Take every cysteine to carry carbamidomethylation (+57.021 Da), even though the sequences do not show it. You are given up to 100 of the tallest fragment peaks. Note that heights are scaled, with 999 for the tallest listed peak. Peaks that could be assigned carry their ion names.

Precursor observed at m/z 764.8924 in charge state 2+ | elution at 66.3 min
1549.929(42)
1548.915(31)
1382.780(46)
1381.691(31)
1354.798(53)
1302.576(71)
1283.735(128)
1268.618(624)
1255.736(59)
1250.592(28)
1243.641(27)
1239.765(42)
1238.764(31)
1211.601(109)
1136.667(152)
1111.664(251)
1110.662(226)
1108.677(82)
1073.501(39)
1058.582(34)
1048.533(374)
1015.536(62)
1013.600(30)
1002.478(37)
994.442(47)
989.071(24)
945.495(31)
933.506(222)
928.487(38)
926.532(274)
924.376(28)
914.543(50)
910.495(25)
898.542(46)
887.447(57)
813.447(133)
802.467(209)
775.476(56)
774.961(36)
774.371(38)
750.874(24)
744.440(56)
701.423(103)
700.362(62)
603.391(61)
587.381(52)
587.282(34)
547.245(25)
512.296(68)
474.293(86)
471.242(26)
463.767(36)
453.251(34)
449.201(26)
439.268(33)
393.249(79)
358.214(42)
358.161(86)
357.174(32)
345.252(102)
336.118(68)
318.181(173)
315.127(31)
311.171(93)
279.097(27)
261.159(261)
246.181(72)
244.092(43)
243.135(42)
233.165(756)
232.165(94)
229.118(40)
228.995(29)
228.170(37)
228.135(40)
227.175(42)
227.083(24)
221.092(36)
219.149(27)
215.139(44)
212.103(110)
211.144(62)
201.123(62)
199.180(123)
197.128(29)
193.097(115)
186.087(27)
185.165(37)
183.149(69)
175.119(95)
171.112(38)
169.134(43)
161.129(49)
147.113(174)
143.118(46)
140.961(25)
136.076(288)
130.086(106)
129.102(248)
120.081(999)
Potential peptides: no peptide assigned
Measured neutral mass: 1527.770 Da

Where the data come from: The protease here was trypsin. Recorded with HCD fragmentation (instrument: Orbitrap Exploris 480).